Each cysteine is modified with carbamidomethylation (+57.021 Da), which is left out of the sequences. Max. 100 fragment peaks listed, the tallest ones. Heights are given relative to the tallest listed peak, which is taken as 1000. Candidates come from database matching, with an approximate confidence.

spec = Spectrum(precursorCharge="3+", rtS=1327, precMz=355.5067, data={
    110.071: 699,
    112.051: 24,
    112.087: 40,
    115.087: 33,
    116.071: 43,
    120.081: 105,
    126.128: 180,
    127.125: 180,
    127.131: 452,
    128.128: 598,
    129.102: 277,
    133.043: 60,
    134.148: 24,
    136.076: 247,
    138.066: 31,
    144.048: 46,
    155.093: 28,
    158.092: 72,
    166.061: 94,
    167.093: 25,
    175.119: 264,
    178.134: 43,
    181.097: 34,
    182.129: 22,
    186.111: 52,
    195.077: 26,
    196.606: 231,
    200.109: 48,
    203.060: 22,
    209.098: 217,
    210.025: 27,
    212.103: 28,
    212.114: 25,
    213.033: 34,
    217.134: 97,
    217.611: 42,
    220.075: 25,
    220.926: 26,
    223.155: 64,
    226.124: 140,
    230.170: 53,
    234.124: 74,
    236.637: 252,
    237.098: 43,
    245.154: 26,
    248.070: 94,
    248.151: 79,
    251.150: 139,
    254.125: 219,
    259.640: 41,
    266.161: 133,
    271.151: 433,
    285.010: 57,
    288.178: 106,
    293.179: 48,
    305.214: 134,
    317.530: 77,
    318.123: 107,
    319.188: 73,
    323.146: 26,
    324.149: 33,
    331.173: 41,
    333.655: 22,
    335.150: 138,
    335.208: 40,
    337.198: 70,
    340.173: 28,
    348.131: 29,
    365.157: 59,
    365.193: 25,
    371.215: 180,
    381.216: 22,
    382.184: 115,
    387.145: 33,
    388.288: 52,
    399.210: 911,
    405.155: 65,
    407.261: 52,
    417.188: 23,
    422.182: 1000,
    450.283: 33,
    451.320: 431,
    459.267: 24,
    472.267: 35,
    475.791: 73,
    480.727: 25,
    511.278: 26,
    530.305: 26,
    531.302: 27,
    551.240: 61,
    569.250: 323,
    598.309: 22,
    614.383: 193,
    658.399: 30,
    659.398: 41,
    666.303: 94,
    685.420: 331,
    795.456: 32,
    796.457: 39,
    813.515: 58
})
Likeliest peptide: NRQPFSCR
Assignment confidence: 0.99
PTMs: only the fixed ones; Explained intensity: 36%; Bonds covered: 6 of 7; Measured neutral mass: 1063.498 Da
Explained peaks:
175.12  y1
335.15  y2
422.18  y3
569.25  y4
666.30  y5
333.66  y5++
271.15  b2
399.21  b3
200.11  b3++
158.09  y1-NH3
318.12  y2-NH3
405.16  y3-NH3
551.24  y4-H2O
254.13  b2-NH3
382.18  b3-NH3
371.22  a3
112.09  R-NH3 immonium
120.08  F immonium
133.04  C(cam) immonium

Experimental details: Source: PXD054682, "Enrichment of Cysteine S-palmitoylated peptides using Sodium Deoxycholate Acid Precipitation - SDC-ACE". Species in the dataset: Acyrthosiphon pisum and Mus musculus. Sample details: material: tissue membrane protein fraction (pooled TMT mix of six tissues); tmt channels: kidney, heart, brain, liver, brown adipose tissue, white adipose tissue (2 replicates each), tissue mixture; extract: SDC-ACE enriched de-palmitoylated peptides; method: TMTpro labelling, high pH RP fractionation, Orbitrap Exploris 480, HCD; fraction: high pH fraction 02. The protease here was trypsin. The fragmentation method was HCD.